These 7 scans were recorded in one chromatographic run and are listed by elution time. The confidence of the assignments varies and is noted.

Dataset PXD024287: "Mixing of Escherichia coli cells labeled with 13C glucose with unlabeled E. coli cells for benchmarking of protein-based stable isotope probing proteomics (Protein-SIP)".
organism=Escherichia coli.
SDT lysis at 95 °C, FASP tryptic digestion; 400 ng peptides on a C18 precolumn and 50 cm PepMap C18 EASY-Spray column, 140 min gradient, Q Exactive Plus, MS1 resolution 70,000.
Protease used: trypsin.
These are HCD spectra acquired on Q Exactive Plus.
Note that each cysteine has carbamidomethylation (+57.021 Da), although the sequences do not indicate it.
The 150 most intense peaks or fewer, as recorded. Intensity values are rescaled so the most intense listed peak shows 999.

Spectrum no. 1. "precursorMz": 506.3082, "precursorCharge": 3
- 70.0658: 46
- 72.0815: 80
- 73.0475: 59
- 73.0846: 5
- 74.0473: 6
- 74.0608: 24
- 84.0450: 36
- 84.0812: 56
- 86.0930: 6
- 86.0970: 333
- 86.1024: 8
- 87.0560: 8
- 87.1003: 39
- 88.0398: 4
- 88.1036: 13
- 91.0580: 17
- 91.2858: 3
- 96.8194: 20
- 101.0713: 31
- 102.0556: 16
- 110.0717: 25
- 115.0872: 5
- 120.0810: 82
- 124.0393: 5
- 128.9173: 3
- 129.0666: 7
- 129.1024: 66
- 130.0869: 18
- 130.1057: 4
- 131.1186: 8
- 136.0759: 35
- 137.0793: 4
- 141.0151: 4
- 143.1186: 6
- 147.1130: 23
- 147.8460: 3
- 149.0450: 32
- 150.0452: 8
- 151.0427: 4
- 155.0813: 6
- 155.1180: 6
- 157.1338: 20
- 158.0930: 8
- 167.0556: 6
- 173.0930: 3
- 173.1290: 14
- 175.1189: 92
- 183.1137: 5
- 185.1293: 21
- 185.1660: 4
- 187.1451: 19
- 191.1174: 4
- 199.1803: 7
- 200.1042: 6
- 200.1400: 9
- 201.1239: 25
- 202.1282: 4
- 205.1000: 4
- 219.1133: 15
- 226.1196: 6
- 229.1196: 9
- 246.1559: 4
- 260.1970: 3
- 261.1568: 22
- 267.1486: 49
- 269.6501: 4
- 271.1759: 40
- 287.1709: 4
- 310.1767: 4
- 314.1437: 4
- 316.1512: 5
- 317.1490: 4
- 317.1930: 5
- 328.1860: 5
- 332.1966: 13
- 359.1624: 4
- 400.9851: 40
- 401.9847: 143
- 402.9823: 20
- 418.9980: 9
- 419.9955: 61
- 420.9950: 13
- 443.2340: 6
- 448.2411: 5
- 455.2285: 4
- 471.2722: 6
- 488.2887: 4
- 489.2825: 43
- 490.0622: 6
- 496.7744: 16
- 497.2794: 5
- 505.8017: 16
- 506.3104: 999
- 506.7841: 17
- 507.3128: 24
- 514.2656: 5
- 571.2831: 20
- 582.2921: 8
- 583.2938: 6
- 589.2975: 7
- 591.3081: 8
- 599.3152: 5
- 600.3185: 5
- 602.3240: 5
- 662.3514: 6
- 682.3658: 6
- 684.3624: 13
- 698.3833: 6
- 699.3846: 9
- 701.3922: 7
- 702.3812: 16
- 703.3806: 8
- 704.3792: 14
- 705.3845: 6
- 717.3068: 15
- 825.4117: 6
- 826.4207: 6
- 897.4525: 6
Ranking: no peptide assigned
Some peaks fit a peptide that may have been co-isolated: AKAEAQVIIEQANK/3 at m/z 504.95, with 147.1130 is y1; 200.1400 is b2; 261.1568 is y2; 271.1759 is b3; 589.2975 is y5; 599.3152 is b6; 698.3833 is b7; 702.3812 is y6

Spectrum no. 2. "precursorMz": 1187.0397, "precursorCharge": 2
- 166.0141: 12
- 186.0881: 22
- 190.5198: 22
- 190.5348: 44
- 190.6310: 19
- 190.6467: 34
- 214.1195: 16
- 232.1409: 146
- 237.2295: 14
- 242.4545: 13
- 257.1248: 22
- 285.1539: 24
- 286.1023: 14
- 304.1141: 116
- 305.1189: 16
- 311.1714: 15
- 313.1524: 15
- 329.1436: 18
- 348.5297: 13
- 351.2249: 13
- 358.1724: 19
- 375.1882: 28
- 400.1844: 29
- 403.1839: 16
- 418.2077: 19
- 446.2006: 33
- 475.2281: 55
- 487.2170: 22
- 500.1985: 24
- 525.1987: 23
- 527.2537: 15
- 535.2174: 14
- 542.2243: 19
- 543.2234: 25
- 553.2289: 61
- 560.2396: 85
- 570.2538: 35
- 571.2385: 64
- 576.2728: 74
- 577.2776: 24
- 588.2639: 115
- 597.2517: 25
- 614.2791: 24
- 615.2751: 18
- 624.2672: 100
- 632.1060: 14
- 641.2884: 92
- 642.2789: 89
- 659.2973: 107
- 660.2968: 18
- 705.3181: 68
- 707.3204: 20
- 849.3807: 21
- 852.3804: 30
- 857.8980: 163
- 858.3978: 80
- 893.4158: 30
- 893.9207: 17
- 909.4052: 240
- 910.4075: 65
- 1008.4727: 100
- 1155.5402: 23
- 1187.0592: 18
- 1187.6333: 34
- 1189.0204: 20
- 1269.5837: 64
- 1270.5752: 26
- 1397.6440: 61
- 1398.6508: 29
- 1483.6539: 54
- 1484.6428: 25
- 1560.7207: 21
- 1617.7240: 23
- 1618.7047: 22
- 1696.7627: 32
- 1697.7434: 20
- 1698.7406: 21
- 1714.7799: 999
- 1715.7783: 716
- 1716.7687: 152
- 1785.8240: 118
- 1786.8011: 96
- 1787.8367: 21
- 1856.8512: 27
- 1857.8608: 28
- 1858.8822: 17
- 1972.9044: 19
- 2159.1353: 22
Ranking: no reliable match

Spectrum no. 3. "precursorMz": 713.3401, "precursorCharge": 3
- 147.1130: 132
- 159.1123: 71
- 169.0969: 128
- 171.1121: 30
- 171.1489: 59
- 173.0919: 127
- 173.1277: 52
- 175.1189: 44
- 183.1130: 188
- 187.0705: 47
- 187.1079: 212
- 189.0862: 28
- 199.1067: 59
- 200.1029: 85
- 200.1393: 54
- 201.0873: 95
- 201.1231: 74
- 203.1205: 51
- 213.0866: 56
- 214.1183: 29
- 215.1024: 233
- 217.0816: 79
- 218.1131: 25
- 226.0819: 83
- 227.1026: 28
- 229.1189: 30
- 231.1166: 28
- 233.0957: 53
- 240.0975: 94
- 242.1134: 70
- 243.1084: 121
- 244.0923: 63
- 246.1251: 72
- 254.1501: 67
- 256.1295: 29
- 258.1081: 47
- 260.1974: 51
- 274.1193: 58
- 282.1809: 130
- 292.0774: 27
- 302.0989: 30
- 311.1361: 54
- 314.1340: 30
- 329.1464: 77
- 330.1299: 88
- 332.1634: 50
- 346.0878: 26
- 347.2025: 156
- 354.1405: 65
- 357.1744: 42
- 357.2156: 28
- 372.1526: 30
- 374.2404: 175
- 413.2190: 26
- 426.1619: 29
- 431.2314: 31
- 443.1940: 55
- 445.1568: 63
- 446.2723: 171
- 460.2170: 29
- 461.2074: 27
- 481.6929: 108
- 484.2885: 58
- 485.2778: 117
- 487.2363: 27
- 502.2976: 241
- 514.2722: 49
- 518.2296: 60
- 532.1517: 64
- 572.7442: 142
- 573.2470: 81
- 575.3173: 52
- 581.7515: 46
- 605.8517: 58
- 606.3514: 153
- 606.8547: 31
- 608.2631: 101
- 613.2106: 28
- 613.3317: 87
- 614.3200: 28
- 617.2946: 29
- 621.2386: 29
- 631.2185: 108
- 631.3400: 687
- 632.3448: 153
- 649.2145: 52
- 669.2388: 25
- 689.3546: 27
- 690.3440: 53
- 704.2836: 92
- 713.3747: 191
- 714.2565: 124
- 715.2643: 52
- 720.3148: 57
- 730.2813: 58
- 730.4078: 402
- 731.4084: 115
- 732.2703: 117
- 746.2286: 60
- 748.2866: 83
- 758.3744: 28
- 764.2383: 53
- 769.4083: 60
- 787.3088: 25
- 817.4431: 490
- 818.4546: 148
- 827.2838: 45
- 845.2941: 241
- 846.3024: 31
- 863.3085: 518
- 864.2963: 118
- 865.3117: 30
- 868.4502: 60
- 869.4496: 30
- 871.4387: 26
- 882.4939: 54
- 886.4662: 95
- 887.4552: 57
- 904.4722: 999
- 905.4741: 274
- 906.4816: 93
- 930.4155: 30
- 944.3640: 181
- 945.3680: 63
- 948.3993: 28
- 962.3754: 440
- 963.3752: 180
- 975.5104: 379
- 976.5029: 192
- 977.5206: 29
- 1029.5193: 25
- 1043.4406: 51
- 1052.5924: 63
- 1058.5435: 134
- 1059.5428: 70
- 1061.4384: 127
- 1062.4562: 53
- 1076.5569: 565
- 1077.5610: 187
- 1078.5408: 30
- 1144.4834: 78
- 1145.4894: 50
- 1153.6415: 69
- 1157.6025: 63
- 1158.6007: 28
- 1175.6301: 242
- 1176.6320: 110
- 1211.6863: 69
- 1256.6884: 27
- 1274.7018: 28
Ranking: no confident match

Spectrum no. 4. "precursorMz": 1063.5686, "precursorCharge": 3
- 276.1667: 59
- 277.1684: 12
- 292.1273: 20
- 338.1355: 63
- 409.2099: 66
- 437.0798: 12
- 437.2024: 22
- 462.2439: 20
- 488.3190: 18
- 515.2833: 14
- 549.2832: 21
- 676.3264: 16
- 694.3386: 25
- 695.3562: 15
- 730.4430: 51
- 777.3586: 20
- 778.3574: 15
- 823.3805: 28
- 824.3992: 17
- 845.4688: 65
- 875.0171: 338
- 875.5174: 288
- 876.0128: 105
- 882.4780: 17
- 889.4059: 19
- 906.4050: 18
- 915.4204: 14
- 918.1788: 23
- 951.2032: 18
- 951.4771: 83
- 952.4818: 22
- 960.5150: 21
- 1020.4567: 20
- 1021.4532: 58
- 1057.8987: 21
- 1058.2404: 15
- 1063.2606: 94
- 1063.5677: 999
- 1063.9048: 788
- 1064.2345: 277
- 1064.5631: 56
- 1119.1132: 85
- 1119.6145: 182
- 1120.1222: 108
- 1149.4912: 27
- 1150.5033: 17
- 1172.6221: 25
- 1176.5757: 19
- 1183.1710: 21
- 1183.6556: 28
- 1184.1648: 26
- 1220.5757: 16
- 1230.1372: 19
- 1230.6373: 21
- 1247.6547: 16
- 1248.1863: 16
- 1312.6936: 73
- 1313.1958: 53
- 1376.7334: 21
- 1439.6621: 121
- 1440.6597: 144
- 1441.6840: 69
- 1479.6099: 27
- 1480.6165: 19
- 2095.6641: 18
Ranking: unknown

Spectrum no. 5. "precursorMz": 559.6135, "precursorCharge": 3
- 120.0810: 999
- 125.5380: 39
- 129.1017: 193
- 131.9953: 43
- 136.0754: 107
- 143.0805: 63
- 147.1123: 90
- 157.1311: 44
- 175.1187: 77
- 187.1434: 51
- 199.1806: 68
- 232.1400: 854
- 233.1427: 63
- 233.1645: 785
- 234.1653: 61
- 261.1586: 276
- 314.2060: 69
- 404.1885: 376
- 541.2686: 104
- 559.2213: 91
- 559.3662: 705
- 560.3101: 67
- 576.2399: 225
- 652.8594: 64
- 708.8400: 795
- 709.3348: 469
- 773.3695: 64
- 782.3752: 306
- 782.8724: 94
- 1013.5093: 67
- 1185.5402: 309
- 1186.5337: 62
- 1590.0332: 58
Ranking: unknown

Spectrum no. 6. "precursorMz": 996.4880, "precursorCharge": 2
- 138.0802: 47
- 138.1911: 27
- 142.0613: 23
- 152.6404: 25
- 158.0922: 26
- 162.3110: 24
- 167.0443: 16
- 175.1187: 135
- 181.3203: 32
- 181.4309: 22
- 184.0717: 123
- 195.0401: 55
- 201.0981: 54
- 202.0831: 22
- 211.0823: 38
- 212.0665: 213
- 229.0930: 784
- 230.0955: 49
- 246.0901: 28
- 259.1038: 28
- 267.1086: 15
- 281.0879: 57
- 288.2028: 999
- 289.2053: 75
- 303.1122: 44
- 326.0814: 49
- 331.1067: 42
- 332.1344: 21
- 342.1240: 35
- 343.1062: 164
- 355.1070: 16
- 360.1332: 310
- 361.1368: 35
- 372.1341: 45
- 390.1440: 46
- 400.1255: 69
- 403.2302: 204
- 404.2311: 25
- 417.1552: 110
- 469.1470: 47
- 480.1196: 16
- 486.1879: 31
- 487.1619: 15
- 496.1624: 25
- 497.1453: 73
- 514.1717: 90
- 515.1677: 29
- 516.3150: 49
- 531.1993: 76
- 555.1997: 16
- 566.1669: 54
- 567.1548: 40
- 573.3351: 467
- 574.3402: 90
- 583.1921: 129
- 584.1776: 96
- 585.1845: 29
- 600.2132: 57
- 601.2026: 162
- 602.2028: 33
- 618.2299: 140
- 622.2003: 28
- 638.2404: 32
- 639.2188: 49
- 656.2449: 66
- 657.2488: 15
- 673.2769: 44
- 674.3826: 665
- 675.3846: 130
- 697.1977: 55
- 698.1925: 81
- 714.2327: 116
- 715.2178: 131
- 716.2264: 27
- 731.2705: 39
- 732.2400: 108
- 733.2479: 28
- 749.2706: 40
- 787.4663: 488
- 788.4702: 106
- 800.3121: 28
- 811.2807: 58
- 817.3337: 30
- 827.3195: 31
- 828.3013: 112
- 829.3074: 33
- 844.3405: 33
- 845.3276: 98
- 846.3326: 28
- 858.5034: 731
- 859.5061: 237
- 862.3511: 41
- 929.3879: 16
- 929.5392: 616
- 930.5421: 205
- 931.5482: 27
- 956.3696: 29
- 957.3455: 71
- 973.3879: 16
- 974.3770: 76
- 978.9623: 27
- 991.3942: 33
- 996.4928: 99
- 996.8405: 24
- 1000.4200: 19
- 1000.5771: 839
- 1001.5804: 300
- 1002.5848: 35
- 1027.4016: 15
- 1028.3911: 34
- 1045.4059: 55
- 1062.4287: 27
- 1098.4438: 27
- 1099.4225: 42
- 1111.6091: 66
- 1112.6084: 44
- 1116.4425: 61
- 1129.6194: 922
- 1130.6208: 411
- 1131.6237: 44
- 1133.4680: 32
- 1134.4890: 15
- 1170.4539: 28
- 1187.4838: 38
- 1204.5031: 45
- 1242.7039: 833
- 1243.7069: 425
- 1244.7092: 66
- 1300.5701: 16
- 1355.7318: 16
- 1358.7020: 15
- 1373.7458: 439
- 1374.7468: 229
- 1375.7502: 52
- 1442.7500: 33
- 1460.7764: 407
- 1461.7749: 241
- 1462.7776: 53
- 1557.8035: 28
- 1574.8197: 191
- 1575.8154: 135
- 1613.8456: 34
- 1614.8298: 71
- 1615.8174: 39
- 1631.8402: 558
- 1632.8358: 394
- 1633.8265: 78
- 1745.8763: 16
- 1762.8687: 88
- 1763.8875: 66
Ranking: no confident match

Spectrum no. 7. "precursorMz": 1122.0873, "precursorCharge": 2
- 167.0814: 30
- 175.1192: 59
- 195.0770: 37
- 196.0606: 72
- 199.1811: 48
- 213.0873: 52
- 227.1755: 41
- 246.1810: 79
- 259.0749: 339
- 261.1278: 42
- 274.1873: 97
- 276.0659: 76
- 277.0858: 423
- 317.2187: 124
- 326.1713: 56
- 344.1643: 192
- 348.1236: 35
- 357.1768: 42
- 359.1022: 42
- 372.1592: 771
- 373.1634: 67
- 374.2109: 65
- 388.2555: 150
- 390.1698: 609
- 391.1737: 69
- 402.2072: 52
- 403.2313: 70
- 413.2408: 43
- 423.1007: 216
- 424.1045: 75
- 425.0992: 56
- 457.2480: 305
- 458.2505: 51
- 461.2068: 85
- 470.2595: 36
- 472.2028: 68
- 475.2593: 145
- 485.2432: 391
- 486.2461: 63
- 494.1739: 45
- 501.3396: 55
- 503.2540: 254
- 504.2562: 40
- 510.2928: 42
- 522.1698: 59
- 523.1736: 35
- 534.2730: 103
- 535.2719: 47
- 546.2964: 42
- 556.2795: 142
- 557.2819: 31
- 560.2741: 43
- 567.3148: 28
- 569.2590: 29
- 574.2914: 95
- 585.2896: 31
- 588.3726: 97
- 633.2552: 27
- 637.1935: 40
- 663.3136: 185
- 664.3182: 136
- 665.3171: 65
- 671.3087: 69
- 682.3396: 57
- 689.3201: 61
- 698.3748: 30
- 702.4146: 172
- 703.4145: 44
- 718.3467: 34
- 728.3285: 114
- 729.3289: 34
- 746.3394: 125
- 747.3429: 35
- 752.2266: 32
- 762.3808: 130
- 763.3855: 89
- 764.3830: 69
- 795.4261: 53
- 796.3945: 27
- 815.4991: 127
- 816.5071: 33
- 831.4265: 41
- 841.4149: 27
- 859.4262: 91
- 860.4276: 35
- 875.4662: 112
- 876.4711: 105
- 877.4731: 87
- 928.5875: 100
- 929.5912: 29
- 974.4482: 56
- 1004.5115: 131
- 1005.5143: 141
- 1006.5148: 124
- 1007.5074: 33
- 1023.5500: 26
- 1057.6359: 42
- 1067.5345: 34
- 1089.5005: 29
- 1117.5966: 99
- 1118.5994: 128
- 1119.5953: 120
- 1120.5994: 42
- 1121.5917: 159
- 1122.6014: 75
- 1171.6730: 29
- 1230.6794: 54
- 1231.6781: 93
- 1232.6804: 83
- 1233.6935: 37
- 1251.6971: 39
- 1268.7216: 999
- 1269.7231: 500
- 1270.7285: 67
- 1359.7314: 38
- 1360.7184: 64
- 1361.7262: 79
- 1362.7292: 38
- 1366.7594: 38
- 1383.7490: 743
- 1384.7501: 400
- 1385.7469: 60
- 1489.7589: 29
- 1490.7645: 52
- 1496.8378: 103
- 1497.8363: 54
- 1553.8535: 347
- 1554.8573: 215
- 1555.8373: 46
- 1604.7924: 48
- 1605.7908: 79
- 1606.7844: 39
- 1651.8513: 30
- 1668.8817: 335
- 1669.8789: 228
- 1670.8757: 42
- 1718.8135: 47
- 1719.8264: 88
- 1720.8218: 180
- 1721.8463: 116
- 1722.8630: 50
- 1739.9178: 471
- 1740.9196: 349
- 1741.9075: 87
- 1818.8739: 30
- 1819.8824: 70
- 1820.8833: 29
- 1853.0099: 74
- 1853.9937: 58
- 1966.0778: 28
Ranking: unidentified
Some peaks fit a peptide that may have been co-isolated: EM[Oxidation]LIADGIDPNELLNSLAAVK/2 at m/z 1121.59, with 246.1810 is y2; 277.0858 is b2; 317.2187 is y3; 388.2555 is y4; 390.1698 is b3; 501.3396 is y5; 503.2540 is b4; 574.2914 is b5; 588.3726 is y6; 689.3201 is b6; 702.4146 is y7; 746.3394 is b7; 815.4991 is y8; 859.4262 is b8; 928.5875 is y9; 974.4482 is b9; 1171.6730 is y11; 1268.7216 is y12; 1383.7490 is y13; 1496.8378 is y14; 1553.8535 is y15; 1668.8817 is y16; 1739.9178 is y17; 1853.0099 is y18; 1966.0778 is y19